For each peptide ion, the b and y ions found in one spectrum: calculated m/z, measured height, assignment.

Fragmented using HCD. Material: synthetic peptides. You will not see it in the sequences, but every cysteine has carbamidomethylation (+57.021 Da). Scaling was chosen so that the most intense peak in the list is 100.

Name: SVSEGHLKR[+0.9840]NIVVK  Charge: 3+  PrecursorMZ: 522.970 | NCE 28
BEGIN PEAKS
- 147.11 2 "y1"
- 187.11 15 "b2"
- 246.18 4 "y2"
- 274.14 1 "b3"
- 345.25 1 "y3"
- 554.35 2 "y9++"
- 572.38 2 "y5"
- 582.86 6 "y10++"
- 647.39 5 "y11++"
- 690.90 100 "y12++"
- 729.46 1 "y6"
- 740.44 3 "y13++"
- 857.56 2 "y7"
- 970.64 1 "y8"
END PEAKS

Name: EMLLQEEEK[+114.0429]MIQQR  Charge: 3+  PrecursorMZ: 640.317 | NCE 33
BEGIN PEAKS
- 175.12 23 "y1"
- 261.09 36 "b2"
- 272.66 2 "y4++"
- 303.18 27 "y2"
- 374.17 14 "b3"
- 431.24 100 "y3"
- 459.25 11 "y6++"
- 523.77 2 "y7++"
- 544.32 76 "y4"
- 588.30 3 "y8++"
- 652.82 6 "y9++"
- 675.36 87 "y5"
- 716.85 12 "y10++"
- 744.36 2 "b6"
- 773.39 15 "y11++"
- 917.50 20 "y6"
- 1046.54 18 "y7"
- 1175.58 19 "y8"
- 1304.63 19 "y9"
- 1432.68 3 "y10"
END PEAKS

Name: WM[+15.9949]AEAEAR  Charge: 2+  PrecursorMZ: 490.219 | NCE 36
BEGIN PEAKS
- 175.12 22 "y1"
- 246.16 58 "y2"
- 334.12 8 "b2"
- 375.20 7 "y3"
- 405.16 1 "b3"
- 446.24 41 "y4"
- 575.28 30 "y5"
- 646.32 100 "y6"
- 793.35 16 "y7"
END PEAKS

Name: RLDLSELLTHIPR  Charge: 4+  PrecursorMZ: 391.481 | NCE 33
BEGIN PEAKS
- 175.12 12 "y1"
- 261.66 21 "y4++"
- 270.19 9 "b2"
- 272.17 35 "y2"
- 312.18 19 "y5++"
- 368.73 10 "y6++"
- 385.22 100 "b3"
- 425.27 9 "y7++"
- 489.79 2 "y8++"
- 498.30 26 "b4"
- 522.31 27 "y4"
- 533.31 3 "y9++"
- 585.34 5 "b5"
- 623.36 34 "y5"
- 714.38 4 "b6"
- 736.45 14 "y6"
- 849.53 3 "y7"
END PEAKS

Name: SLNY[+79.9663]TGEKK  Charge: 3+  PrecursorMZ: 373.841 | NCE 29
BEGIN PEAKS
- 147.11 69 "y1"
- 201.12 64 "b2"
- 275.21 41 "y2"
- 315.17 6 "b3"
- 403.18 32 "y6++"
- 460.20 58 "y7++"
- 461.27 50 "y4"
- 562.32 100 "y5"
- 805.35 38 "y6"
- 919.39 17 "y7"
END PEAKS

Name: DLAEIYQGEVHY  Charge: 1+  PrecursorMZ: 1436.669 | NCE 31
BEGIN PEAKS
- 229.12 14 "b2"
- 300.16 28 "b3"
- 319.14 100 "y2"
- 418.21 29 "y3"
- 429.20 92 "b4"
- 542.28 48 "b5"
- 547.25 14 "y4"
- 604.27 47 "y5"
- 705.35 19 "b6"
- 732.33 16 "y6"
- 833.40 8 "b7"
- 890.43 15 "b8"
- 895.39 36 "y7"
- 1008.48 12 "y8"
- 1019.47 17 "b9"
- 1118.54 6 "b10"
- 1137.52 5 "y9"
- 1208.56 4 "y10"
- 1255.60 20 "b11"
- 1321.64 6 "y11"
END PEAKS

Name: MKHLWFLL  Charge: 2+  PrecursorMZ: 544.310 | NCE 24
BEGIN PEAKS
- 132.10 17 "y1"
- 245.19 27 "y2"
- 260.14 8 "b2"
- 392.25 7 "y3"
- 422.22 9 "b6++"
- 478.76 100 "b7++"
- 510.29 20 "b4"
- 578.33 11 "y4"
- 696.36 18 "b5"
- 828.48 8 "y6"
- 843.43 28 "b6"
- 956.52 23 "b7"
END PEAKS

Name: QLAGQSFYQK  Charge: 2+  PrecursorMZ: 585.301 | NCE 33
BEGIN PEAKS
- 147.11 30 "y1"
- 242.15 28 "b2"
- 275.17 28 "y2"
- 313.19 14 "b3"
- 370.21 11 "b4"
- 400.70 3 "y6++"
- 429.21 1 "y7++"
- 438.23 46 "y3"
- 464.73 1 "y8++"
- 585.30 33 "y4"
- 672.34 70 "y5"
- 800.39 14 "y6"
- 857.42 66 "y7"
- 928.45 100 "y8"
- 1023.49 3 "b9"
- 1041.54 12 "y9"
END PEAKS

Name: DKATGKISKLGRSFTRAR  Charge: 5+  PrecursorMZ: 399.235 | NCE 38
BEGIN PEAKS
- 175.12 37 "y1"
- 244.13 7 "b2"
- 246.16 8 "y2"
- 315.17 6 "b3"
- 355.21 8 "y9+++"
- 369.21 5 "y6++"
- 397.91 18 "y10+++"
- 426.92 100 "y11+++"
- 464.61 41 "y12+++"
- 465.27 9 "b9++"
- 473.24 4 "b5"
- 475.77 7 "y8++"
- 503.30 3 "y4"
- 507.31 7 "y13+++"
- 526.32 17 "y14+++"
- 532.31 21 "y9++"
- 596.36 9 "y10++"
- 601.33 8 "b6"
- 639.87 35 "y11++"
- 696.42 11 "y12++"
- 737.41 4 "y6"
END PEAKS

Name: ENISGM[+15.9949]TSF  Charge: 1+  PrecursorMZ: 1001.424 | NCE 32
BEGIN PEAKS
- 166.09 11 "y1"
- 244.09 100 "b2"
- 253.12 14 "y2"
- 354.17 21 "y3"
- 357.18 28 "b3"
- 444.21 9 "b4"
- 558.22 5 "y5"
- 645.25 7 "y6"
- 648.27 15 "b6"
- 749.31 5 "b7"
- 758.34 4 "y7"
END PEAKS

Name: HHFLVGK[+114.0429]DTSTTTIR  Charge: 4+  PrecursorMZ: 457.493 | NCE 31
BEGIN PEAKS
- 175.12 28 "y1"
- 195.13 4 "y3++"
- 211.60 9 "b3++"
- 245.65 4 "y4++"
- 268.14 23 "b4++"
- 275.13 70 "b2"
- 288.20 23 "y2"
- 317.68 7 "b5++"
- 389.25 85 "y3"
- 422.19 91 "b3"
- 490.30 93 "y4"
- 524.77 3 "b8++"
- 535.28 100 "b4"
- 568.80 17 "y9++"
- 575.29 5 "b9++"
- 591.35 52 "y5"
- 597.31 28 "y10++"
- 618.81 4 "b10++"
- 634.35 26 "b5"
- 646.84 13 "y11++"
- 678.38 37 "y6"
- 691.37 5 "b6"
- 779.43 30 "y7"
- 894.45 51 "y8"
END PEAKS

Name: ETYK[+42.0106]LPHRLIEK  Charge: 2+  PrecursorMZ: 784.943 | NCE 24
BEGIN PEAKS
- 147.11 5 "y1"
- 276.16 16 "y2"
- 503.31 4 "y8++"
- 564.27 18 "b4"
- 588.37 4 "y9++"
- 590.83 15 "b9++"
- 647.37 19 "b10++"
- 658.42 9 "y5"
- 669.90 20 "y10++"
- 677.35 12 "b5"
- 711.89 59 "b11++"
- 720.42 20 "y11++"
- 795.48 3 "y6"
- 892.54 100 "y7"
- 911.46 4 "b7"
- 1005.62 23 "y8"
- 1067.56 3 "b8"
- 1180.65 9 "b9"
- 1293.73 22 "b10"
- 1422.77 5 "b11"
END PEAKS

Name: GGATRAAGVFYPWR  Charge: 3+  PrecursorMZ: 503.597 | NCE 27
BEGIN PEAKS
- 115.05 1 "b2"
- 175.12 7 "y1"
- 229.63 17 "y3++"
- 321.67 1 "b8++"
- 361.20 4 "y2"
- 371.20 4 "b9++"
- 384.70 2 "y5++"
- 443.24 2 "b5"
- 444.74 3 "b10++"
- 458.25 100 "y3"
- 514.27 3 "b6"
- 585.31 7 "b7"
- 611.83 1 "y10++"
- 621.31 42 "y4"
- 642.33 31 "b8"
- 662.35 8 "y11++"
- 697.87 7 "y12++"
- 741.40 52 "b9"
- 768.38 41 "y5"
- 888.47 32 "b10"
- 924.47 3 "y7"
- 1051.53 4 "b11"
END PEAKS

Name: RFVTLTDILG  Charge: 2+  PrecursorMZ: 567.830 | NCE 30
BEGIN PEAKS
- 189.12 25 "y2"
- 309.19 2 "b5++"
- 359.72 3 "b6++"
- 403.25 3 "b3"
- 417.23 4 "y4"
- 473.77 1 "b8++"
- 504.29 5 "b4"
- 617.38 8 "b5"
- 718.42 5 "b6"
- 833.45 100 "b7"
- 946.54 66 "b8"
END PEAKS